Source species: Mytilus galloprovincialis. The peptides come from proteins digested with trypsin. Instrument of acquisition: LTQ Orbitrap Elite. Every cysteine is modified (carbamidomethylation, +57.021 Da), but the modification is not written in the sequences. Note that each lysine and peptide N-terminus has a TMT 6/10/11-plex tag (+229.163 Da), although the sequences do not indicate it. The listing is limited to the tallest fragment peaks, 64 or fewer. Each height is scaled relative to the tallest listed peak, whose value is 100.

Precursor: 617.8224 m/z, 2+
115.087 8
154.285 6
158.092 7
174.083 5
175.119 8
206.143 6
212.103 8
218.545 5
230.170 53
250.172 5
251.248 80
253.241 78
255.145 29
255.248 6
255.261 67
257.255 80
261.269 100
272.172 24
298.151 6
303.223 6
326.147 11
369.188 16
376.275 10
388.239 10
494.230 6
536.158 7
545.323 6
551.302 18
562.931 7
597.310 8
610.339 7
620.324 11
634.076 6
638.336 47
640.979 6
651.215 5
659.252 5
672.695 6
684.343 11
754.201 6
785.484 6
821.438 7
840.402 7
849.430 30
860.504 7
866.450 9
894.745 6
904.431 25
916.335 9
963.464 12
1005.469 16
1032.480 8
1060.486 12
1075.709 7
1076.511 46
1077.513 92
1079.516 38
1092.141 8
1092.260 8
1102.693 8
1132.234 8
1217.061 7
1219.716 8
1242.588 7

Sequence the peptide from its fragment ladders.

The precursor at m/z 617.8224, charge 2+, has a neutral mass of 1233.630 Da.

The y series goes from the C-terminus, and its starting value is water plus a proton (19.018):
y1 175.119: +156.101 = R
y2 272.172: +97.053 = P
y? 597.310: +325.138 = residues not identified by this step
y? 684.343: +87.033 = S
y? 904.431: +220.088 = possibly G + Y (order not shown)
Gap between the last y ion and the whole peptide (MH+): 330.21 = T with the terminal +229.16

b ladder as read from the N-terminus, with a proton (1.007) as the base:
b2 388.239: +387.232 = possibly A + S, or G + T, after taking off the terminal +229.16 (order not shown)
b3 551.302: +163.063 = Y
b4 638.336: +87.034 = S
b6 849.430: +211.094 = possibly N + P (order not shown)
b7 963.464: +114.034 = N
Step from the final b ion to the whole peptide (MH+ - H2O): 253.16 = possibly P + R (order not shown)

Between the cleavages of b 388.239 and y 904.431, by the precursor mass: 57.03 = G

So far the sequence reads TGYS<211.094>NPR, with masses in place of the unread parts.

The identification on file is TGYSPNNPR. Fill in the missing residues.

211.094 = PN (calculated 211.096)
Total: 1233.630 Da calculated, 1233.630 Da from the precursor.

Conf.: confident
Peak labels: y(1)-17 = 158.092, y(1) = 175.119, whole tag = 230.170, y(2)-17 = 255.145, y(2) = 272.172, a(1) = 303.223, int(PNN) = 326.147, y(3)-17 = 369.188, b(2) = 388.239, b(3) = 551.302, y(5) = 597.310, a(4) = 610.339, b(4)-18 = 620.324, b(4) = 638.336, y(6) = 684.343, a(6) = 821.438, b(6) = 849.430, y(8) = 904.431, b(7) = 963.464